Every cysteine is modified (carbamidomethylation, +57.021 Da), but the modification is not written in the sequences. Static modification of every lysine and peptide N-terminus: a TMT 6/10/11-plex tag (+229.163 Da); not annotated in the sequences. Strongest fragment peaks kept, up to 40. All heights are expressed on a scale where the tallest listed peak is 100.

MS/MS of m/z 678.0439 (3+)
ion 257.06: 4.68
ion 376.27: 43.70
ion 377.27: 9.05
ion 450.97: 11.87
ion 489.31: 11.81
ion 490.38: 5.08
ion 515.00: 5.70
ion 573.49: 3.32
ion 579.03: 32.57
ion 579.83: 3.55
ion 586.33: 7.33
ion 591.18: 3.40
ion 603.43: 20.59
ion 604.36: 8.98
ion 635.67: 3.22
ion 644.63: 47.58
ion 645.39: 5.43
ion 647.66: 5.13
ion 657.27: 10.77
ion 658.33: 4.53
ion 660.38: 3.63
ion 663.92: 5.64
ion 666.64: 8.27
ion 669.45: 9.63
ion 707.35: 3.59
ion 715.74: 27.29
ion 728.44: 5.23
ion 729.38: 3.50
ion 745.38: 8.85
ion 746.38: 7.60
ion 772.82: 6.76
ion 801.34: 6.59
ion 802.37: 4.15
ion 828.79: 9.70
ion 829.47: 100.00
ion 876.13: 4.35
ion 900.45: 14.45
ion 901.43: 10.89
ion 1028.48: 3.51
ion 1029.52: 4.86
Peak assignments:
| m/z | ion |
|---|---|
| 376.27 | y1 |
| 377.27 | y1 iso1 |
| 450.97 | b6^2 |
| 489.31 | y2 |
| 490.38 | y2 iso1 |
| 579.03 | b8^2 |
| 586.33 | y3-NH3 |
| 603.43 | y3 |
| 604.36 | y3 iso1 |
| 644.63 | b9^2 |
| 715.74 | b11^2 |
| 745.38 | y5 |
| 801.34 | b5 |
| 802.37 | b5 iso1 |
| 900.45 | b6 |
| 1028.48 | b7 |
Call: EEAELVQQMAANIK, probability 99%
Elemental formula: C82[13C]8H152N20[15N]2O28S; Theoretical neutral mass: 2031.1076 Da; Precursor error: +1.1 ppm; Backbone bonds with an ion: 8 of 13; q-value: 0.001; Protein: Transmembrane protein 120B (TMEM120B, A0PK00); Protein's organism: Homo sapiens; Precursor neutral mass: 2031.110 Da; Order taken from the database: E1-L5

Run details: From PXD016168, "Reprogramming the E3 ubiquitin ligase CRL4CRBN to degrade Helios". The sample material stems from Homo sapiens. Recorded for this sample: run type: fraction series; strain: Jurkat; material: cells; health: T-cell acute lymphoblastic leukemia cell line; time: 4 hours; tmt channels: vehicle (DMSO) x3, ALV1 1 µM, ALV2 1 µM; fraction: 6. The proteins had been digested by trypsin. The peptide ions were fragmented by CID; the mass spectrometer was Orbitrap Fusion Lumos. Fragment m/z values are accurate only to about 0.5.